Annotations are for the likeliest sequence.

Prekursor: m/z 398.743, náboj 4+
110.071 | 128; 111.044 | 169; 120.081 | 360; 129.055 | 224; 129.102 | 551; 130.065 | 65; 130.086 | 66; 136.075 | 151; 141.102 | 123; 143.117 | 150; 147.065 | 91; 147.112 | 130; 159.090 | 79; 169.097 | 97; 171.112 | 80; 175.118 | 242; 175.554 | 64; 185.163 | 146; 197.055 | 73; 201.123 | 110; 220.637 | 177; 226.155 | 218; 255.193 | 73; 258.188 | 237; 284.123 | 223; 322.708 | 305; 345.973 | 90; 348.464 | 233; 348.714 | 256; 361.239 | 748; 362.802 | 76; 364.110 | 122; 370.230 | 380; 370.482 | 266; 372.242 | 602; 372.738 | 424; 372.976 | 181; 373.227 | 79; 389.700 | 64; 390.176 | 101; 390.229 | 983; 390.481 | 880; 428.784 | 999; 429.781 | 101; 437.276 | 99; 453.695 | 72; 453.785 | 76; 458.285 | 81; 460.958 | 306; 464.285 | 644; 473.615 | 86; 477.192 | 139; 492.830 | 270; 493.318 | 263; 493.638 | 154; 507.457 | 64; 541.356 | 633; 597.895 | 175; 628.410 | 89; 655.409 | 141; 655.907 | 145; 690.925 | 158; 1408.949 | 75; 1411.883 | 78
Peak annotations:
y7^2 428.784
y9^3 361.239
y9^2 541.356
y6^2 372.242
y13^4 370.230
y12^3 460.958
y5^2 322.708
y8^2 492.830
y13^4 isotope 370.482
y1 175.118
y4^2 258.188
internal-PAD 284.123
y10^2 597.895
y12^2 690.925
y11^2 isotope 655.907
y11^2 655.409
y11^3 437.276
Sequence: NPADLPKLVEGLK[Trimethyl]R
How sure: 85%
Lower-ranked matches: -
Cleavages seen: 11 of 13
Source protein: Elongation factor 2 (EEF2, P13639)
Location: 513-526
Species: Homo sapiens
Precursor neutral mass: 1590.943 Da
Stretches of unproven order: G11-K13

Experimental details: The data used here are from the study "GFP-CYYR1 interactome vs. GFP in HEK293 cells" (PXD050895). Sample from Homo sapiens. Sample details: strain: HEK293; material: cell lysate; extract: GFP-Trap affinity pull-down. The digesting enzyme was trypsin. Fragmentation was carried out by HCD, with Q Exactive HF-X as the instrument.